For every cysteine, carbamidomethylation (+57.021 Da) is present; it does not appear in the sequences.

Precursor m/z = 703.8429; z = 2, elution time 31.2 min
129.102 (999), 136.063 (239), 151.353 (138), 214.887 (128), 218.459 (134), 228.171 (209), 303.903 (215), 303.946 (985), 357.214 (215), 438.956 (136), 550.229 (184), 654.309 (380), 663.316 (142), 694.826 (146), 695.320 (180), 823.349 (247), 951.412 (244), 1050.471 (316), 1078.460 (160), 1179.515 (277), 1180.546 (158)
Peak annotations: 129.102 (y1-H2O+) | 228.171 (b2+) | 357.214 (b3+) | 550.229 (y4+) | 654.309 (y10++) | 663.316 (y5+) | 823.349 (y6+) | 951.412 (y7+) | 1050.471 (y8+) | 1179.515 (y9+)
Interpretation: VKEVQCINCEK
Confidence: 99%
Next best: none in contention
Mods: only the fixed ones; Error: +1.3 ppm; Intensity explained: 55%; Bonds covered: 7 of 10; Source protein: RING finger and CHY zinc finger domain-containing protein 1 (Rchy1, Q9CR50); Order taken from the database: N8-K11

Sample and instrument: The sample analysed here came from Mus musculus. Experimental condition: genotype: wild type; health: healthy. Enzymatic digestion was performed using trypsin. Instrument used: Q Exactive HF-X. Fragmentation used: HCD.